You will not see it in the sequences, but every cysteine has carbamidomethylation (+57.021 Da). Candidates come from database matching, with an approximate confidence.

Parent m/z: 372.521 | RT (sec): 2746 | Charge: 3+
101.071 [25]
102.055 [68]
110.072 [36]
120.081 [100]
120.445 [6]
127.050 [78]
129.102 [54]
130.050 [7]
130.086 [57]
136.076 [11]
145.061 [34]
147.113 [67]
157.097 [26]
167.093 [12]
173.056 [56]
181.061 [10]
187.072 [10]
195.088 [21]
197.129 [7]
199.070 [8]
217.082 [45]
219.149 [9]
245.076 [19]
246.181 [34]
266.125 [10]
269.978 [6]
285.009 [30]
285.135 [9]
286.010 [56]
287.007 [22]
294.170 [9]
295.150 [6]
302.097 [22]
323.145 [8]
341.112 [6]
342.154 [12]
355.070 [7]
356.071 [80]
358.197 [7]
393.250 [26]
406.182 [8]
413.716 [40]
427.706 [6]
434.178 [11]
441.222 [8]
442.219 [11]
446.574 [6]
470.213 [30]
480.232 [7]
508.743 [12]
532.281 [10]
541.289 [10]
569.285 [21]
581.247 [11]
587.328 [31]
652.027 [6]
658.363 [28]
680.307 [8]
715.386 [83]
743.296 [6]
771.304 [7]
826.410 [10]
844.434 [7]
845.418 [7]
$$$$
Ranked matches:
1) VGDEGAGHFVK, 99%
Modifications: none | Molecular formula: C49H74N14O16 | Calculated mass: 1114.5407 Da | Intensity explained: 65% | Cleavages seen: 9 of 10 | Protein match: 6-phosphogluconate dehydrogenase, decarboxylating (PGD, P52209) | Location: 174-184 | Observed mass: 1114.541 Da
Ion assignments:
imm E 102.055
imm H 110.072
imm F 120.081
a2 129.102
y1-NH3 130.086
GD-CO internal 145.061
y1 147.113
b2 157.097
GH-CO internal 167.093
GD internal 173.056
EG internal 187.072
GH internal 195.088
y3++ 197.129
DE-CO internal 217.082
DE internal 245.076
y2 246.181
AGH internal 266.125
HF internal 285.135
y5++ 294.170
GDE internal 302.097
GAGH internal 323.145
GHF internal 342.154
y7++ 358.197
y3 393.250
y8-H2O++ 413.716
GHFV internal 441.222
y9++ 480.232
y10++ 508.743
y5 587.328
y6 658.363
y7 715.386
y8-H2O 826.410
y8 844.434

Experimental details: The sample was obtained from Homo sapiens. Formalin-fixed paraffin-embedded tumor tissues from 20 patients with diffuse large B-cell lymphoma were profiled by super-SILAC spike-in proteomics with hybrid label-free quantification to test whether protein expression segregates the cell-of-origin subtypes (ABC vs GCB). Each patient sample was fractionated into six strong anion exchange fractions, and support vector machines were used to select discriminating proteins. Method used for fragmentation: HCD.